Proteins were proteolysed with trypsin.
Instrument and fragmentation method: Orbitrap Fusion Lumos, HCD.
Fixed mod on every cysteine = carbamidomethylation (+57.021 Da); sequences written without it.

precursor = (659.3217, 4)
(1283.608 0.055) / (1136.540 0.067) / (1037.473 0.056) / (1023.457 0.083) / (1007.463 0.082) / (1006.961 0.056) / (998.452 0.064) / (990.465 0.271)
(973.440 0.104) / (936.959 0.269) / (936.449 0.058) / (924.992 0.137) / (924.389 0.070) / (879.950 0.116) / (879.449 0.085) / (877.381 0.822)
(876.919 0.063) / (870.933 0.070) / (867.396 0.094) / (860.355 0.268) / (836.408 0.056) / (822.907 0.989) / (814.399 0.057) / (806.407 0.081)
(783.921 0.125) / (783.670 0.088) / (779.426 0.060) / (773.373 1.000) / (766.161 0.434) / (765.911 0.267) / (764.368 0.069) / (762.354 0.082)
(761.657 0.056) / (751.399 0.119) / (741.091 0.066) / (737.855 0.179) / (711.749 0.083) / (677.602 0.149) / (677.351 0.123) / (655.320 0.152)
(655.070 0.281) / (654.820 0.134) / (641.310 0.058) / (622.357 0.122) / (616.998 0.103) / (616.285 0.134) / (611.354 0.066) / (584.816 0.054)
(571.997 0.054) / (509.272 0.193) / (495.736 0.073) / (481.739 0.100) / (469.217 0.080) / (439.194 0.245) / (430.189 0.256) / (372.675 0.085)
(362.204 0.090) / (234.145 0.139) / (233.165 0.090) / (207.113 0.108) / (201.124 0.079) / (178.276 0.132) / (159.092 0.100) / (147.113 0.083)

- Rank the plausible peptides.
  QSRNFEDIVAERYGSMEIFQSK
Chance of being right: 0.99

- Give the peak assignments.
  y1 at 147.113, y2 at 234.145, y3 at 362.204, y4 at 509.272, y5 at 622.357, y6 at 751.399, y12^2 at 737.855, y13^2 at 773.373, y14^2 at 822.907, y15^2 at 879.449, y16^2 at 936.959, b6 at 762.354, b7 at 877.381, b7^2 at 439.194, b8 at 990.465, b8^2 at 495.736, b15^2 at 876.919, b17^2 at 1006.961, y13-18^2 at 764.368, y14-17^2 at 814.399, y15-17^2 at 870.933, b4-17 at 469.217, b5-17 at 616.285, b6-18^2 at 372.675, b7-17 at 860.355, b7-18^2 at 430.189, b8-17 at 973.440, b17-17^2 at 998.452, p-18^4 at 654.820, p-17^4 at 655.070, p-17^4 iso1 at 655.320, y15^2 iso1 at 879.950, b17^2 iso1 at 1007.463

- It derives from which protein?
  CWF19-like protein 2 (CWF19L2, Q2TBE0, Homo sapiens), residues 247 to 268.